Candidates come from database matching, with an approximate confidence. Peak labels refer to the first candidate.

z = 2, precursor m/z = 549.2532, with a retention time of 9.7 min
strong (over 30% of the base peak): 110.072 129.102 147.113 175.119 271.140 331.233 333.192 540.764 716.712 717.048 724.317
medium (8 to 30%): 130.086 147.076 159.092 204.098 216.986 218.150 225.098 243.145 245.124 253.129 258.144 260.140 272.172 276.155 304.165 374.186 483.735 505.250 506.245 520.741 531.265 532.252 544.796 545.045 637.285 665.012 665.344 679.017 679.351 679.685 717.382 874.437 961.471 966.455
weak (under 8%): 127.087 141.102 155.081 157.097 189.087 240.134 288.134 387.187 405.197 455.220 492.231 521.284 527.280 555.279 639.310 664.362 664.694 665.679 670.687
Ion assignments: 147.113 = y1; 276.155 = y2; 405.197 = y3; 506.245 = y4; 637.285 = y5; 724.317 = y6; 966.455 = y7; 483.735 = y7^2+; 374.186 = b2; 129.102 = y1-H2O; 130.086 = y1-NH3; 258.144 = y2-H2O; 387.187 = y3-H2O
Best match: MK(+114.04)SMTEEK
Conf.: 99%
PTMs: a diglycine remnant of ubiquitin on K2
Molecular formula: C43H76N12O17S2
Calculated monoisotopic mass: 1096.4893 Da
Explained intensity: 30%
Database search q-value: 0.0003
Protein match: p-loop containing nucleoside triphosphate hydrolase protein (A0A0F7SFD7)
Position in protein: 1-8
Taxon: Phaffia rhodozyma
Neutral mass: 1096.492 Da
Order not fixed by the main ion series: none

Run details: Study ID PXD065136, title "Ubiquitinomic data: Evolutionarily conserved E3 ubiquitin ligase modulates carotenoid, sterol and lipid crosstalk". Source organism: Phaffia rhodozyma. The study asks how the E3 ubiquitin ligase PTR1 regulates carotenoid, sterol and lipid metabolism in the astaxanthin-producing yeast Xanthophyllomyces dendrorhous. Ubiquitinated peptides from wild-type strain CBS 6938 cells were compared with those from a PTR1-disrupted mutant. Recorded for this sample: strain: CBS 6938; material: cells; time: 12 h culture; extract: K-ε-GG ubiquitin remnant peptide enrichment. The proteins underwent trypsin digestion. MS instrument: Q Exactive HF-X | fragmentation: HCD.